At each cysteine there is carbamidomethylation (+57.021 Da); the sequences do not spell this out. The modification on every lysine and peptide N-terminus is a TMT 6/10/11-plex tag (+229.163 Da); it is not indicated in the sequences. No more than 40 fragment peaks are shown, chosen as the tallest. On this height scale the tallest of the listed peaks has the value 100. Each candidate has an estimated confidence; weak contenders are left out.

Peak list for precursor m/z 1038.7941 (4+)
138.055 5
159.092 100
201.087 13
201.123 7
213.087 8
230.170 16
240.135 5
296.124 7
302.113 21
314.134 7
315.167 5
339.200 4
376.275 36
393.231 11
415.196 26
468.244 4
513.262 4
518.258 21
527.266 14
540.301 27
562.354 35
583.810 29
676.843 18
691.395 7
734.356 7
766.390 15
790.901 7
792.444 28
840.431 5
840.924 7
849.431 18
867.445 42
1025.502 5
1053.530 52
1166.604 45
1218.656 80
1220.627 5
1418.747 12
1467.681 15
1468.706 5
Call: YFPETWIWDLVAVDASGVAEVGVTVPDTITEWK
ID confidence: 90%
Modifications: only the fixed ones | Elemental formula: C190[13C]8H293N39[15N]2O56 | Calculated mass: 4151.1549 Da | Matched intensity: 78% | Bond coverage: 11 of 32 | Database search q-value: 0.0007 | Protein: Alpha-2-macroglobulin (A2M, A0ABI7YCN6) | Location: 726-758 | Species: Felis catus | Measured neutral mass: 4151.147 Da
Fragment matches: 376.275 = y1 | 562.354 = y2 | 691.395 = y3 | 792.444 = y4 | 1218.656 = y8 | 393.231 = b1 | 540.301 = b2 | 766.390 = b4 | 867.445 = b5 | 1053.530 = b6 | 1166.604 = b7 | 849.431 = b5-H2O | 201.087 = int AE | 201.123 = int VT | 213.087 = int PD | 296.124 = int PDT-H2O | 302.113 = int WD | 314.134 = int PDT | 315.167 = int ASGV | 415.196 = int IWD | 159.092 = immonium W | 230.170 = whole tag

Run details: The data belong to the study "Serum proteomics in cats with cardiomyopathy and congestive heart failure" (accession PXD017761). Species of origin: Felis catus. The study looks for serum protein biomarkers of feline primary cardiomyopathy with congestive heart failure. Serum from cats with cardiomyopathy and congestive heart failure, cats with asymptomatic cardiomyopathy and healthy cats was compared by TMT-based quantitative proteomics. Each run is a TMT sixplex pool of five samples plus a pooled internal standard. Enzymatic digestion was performed using trypsin. Instrument | Q Exactive.